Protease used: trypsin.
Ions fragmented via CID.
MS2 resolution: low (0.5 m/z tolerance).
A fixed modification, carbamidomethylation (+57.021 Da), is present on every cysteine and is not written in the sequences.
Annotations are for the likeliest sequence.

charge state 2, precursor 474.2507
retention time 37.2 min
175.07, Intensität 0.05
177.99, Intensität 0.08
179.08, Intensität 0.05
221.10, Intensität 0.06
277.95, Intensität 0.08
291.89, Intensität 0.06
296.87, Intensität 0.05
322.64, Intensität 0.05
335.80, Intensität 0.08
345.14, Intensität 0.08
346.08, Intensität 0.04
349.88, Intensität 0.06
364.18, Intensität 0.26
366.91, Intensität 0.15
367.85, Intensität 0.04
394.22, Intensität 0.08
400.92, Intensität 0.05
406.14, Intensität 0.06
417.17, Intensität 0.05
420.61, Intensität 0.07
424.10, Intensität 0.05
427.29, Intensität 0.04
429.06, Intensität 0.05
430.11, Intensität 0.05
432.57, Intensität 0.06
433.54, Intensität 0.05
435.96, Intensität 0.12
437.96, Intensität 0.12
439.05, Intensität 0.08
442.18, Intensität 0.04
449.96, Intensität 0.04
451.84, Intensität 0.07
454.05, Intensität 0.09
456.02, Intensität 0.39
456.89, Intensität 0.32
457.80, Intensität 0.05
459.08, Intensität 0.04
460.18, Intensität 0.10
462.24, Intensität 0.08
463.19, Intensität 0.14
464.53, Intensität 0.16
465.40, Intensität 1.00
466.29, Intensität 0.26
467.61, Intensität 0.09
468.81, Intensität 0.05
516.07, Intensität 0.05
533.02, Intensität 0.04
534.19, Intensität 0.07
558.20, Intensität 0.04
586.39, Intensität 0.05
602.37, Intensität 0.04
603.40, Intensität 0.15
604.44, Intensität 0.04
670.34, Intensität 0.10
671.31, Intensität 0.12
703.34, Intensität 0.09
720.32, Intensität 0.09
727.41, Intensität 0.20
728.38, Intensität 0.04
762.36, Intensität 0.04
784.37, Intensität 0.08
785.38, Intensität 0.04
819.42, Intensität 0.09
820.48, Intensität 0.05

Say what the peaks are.
y1	175.07
b2	221.10
b3	277.95
y6^2+	335.80
y3	345.14
y7^2+	364.18
y4-18	442.18
y4	460.18
p-18^2+	465.40
y6	670.34
y7	727.41
y7 iso1	728.38
y8	784.37
y8 iso1	785.38

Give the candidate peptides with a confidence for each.
YGGPLDVAR
Reliability: 99%